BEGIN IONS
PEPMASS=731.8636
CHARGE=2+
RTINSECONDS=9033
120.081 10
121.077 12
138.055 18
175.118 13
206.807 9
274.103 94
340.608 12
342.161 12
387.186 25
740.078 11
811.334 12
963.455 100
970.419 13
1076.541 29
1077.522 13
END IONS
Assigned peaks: 175.12: y1 | 963.46: y8 | 1076.54: y9 | 274.10: b3 | 387.19: b4
Putative peptide: TGDLLGSWELSER
Conf.: high, 90%
Mods: none
Formula: C63H99N17O23
Theoretical neutral mass: 1461.7100 Da
Intensity explained: 68%
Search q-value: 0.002
Protein's organism: Physcomitrium patens
Precursor neutral mass: 1461.713 Da
Stretches of unproven order: T1-D3, G6-E12

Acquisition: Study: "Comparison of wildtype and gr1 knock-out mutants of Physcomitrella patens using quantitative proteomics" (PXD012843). The sample was sourced from Physcomitrium patens. The sample: material: protonema; treatment: low light; mixed genotypes: wild type background (plastid roGFP2 sensor line) and gr1 knockout. The protease here was trypsin. Acquired on Q Exactive with HCD.